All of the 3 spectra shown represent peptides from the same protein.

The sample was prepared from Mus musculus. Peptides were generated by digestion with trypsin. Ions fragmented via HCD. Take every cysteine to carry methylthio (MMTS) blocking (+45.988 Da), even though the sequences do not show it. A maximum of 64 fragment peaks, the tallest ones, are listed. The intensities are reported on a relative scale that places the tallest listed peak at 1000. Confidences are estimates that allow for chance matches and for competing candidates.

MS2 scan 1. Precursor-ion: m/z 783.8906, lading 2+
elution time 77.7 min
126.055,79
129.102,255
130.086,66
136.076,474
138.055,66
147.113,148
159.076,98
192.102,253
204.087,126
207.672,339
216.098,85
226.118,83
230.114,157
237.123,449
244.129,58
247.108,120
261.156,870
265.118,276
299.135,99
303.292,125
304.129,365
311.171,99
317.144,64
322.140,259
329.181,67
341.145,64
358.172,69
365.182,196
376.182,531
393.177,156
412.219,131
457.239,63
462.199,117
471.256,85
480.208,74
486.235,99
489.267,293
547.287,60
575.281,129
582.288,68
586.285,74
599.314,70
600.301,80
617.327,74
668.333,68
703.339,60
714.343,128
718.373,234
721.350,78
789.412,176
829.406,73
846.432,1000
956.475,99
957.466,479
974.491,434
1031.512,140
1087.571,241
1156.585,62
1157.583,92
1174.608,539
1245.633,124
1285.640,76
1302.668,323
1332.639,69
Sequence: YTGASLQGATQLN(+0.98)NK
Probability correct: 0.98
Fragment annotation: 147.11 (y1); 261.16 (y2); 376.18 (y3); 489.27 (y4); 617.33 (y5); 718.37 (y6); 789.41 (y7); 846.43 (y8); 974.49 (y9); 1087.57 (y10); 1174.61 (y11); 1245.63 (y12); 1302.67 (y13); 265.12 (b2); 322.14 (b3); 393.18 (b4); 480.21 (b5); 721.35 (b7); 129.10 (y1-H2O); 130.09 (y1-NH3); 244.13 (y2-NH3); 358.17 (y3-H2O); 471.26 (y4-H2O); 600.30 (y5-NH3); 829.41 (y8-NH3); 956.48 (y9-H2O); 957.47 (y9-NH3); 1156.59 (y11-H2O); 1157.58 (y11-NH3); 1285.64 (y13-NH3); 247.11 (b2-H2O); 304.13 (b3-H2O); 462.20 (b5-H2O); 575.28 (b6-H2O); 703.34 (b7-H2O); 237.12 (a2); 365.18 (a4); 159.08 (internal TG); 216.10 (internal GAS); 230.11 (internal TQ); 311.17 (internal SLQ-H2O); 317.14 (internal TGAS); 329.18 (internal SLQ); 136.08 (Y immonium)

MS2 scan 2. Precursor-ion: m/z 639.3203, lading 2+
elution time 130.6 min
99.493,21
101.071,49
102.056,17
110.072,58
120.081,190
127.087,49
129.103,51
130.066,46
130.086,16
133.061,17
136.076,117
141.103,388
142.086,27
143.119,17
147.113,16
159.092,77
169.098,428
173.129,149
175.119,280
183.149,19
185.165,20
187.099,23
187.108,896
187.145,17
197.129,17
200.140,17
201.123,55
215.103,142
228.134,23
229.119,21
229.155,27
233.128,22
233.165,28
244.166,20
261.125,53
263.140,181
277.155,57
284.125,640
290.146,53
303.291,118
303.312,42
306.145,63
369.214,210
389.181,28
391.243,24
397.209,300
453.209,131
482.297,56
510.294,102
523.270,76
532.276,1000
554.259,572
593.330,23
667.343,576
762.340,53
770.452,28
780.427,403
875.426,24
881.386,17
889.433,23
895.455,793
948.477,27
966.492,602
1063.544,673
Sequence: DVPADLLTYDR
Probability correct: 0.99
Fragment annotation: 175.12 (y1); 290.15 (y2); 453.21 (y3); 554.26 (y4); 667.34 (y5); 780.43 (y6); 895.46 (y7); 966.49 (y8); 1063.54 (y9); 532.28 (y9^2+); 215.10 (b2); 948.48 (y8-H2O); 523.27 (y9-H2O^2+); 187.11 (a2); 141.10 (internal PA-CO); 169.10 (internal PA); 197.13 (internal VP); 201.12 (internal DL-CO); 229.12 (internal DL); 284.13 (internal PAD); 397.21 (internal PADL); 510.29 (internal PADLL); 136.08 (Y immonium)

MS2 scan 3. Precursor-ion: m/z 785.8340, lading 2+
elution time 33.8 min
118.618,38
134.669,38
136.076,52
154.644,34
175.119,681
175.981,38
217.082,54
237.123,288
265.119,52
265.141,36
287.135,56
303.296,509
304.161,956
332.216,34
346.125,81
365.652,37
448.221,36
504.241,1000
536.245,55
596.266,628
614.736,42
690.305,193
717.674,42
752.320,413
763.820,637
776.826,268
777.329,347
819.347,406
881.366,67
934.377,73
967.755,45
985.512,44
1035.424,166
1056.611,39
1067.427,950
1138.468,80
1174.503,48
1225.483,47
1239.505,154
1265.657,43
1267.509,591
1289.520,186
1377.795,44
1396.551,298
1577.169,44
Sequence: TYDRTDEADAEER
Probability correct: 0.99
Fragment annotation: 175.12 (y1); 304.16 (y2); 504.24 (y4); 690.31 (y6); 819.35 (y7); 934.38 (y8); 1035.42 (y9); 596.27 (y10^2+); 265.12 (b2); 536.25 (b4); 752.32 (b6); 881.37 (b7); 1067.43 (b9); 1138.47 (b10); 1267.51 (b11); 1396.55 (b12); 287.14 (y2-NH3); 1174.50 (y10-NH3); 1289.52 (y11-NH3); 237.12 (a2); 1239.51 (a11); 776.83 (precursor-H2O^2+); 777.33 (precursor-NH3^2+); 217.08 (internal TD); 346.13 (internal TDE); 136.08 (Y immonium)

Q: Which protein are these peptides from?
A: Histone deacetylase 3 (Hdac3, O88895).

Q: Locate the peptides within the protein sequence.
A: YTGASLQGATQLNNK (107-121), DVPADLLTYDR (379-389), TYDRTDEADAEER (386-398).

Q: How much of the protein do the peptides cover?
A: In residues: 35 of 428, or 8%.